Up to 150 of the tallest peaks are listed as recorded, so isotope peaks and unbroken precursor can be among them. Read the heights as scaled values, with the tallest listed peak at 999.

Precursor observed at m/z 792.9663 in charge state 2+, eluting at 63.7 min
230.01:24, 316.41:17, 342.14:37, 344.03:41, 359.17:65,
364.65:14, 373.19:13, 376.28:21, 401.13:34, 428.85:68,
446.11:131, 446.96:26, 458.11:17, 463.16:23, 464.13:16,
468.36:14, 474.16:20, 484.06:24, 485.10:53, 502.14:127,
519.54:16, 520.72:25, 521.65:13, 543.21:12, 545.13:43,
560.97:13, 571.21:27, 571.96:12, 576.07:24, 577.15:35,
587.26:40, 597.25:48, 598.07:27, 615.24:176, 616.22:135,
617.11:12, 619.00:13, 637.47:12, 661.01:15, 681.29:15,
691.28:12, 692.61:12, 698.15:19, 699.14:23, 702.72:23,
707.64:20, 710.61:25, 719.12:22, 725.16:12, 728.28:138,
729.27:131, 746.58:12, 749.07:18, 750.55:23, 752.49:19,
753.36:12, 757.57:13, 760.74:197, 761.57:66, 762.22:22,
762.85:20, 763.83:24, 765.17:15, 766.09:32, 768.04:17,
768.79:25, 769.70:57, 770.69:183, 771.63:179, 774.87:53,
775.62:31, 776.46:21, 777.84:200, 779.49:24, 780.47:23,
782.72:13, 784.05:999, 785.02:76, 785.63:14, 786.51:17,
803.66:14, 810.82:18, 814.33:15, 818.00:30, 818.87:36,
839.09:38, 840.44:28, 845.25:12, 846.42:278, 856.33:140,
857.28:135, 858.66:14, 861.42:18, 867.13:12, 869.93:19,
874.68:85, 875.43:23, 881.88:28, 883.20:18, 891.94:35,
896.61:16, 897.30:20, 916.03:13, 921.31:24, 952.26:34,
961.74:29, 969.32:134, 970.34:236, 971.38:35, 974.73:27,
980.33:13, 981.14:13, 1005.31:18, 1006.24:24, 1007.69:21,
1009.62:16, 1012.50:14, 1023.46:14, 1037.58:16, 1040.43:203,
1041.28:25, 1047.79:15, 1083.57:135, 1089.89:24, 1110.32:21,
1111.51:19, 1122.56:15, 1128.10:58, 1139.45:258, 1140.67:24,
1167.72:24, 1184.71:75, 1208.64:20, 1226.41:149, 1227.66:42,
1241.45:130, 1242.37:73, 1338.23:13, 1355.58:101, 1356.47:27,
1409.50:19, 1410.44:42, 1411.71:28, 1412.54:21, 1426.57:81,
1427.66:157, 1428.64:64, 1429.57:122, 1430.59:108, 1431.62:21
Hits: {"(tmt)-NGTILQLAVSPSR": "99%"}
Elemental formula: C66[13C]4H122N19[15N]O21
Theoretical neutral mass: 1583.9198 Da
Mass error: -1.1 ppm
Source protein: Engulfment and cell motility protein 2 (Elmo2, Q8BHL5)
Organism: Mus musculus
Measured neutral mass: 1583.918 Da
Residues the ladder does not order: P11-R13
Fragment matches: y3+ 359.17, y4+ 446.11, y5+ 545.13, y6+ 616.22, y7+ 729.27, y8+ 857.28, y9+ 970.34, y10+ 1083.57, y12+ 1241.45, b1+ 344.03, b2+ 401.13, b3+ 502.14, b4+ 615.24, b5+ 728.28, b6+ 856.33, b7+ 969.32, b8+ 1040.43, b9+ 1139.45, b3-H2O+ 484.06, b3-NH3+ 485.10, b4-H2O+ 597.25, a4+ 587.26, precursor-H2O++ 784.05, y4+ isotope 446.96, y6+ isotope 617.11, y9+ isotope 971.38, b8+ isotope 1041.28, y12+ isotope 1242.37

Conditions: The specimen is from Mus musculus. Digested with trypsin. Method used for fragmentation: CID. Expect fragment mass errors of up to 0.5 m/z.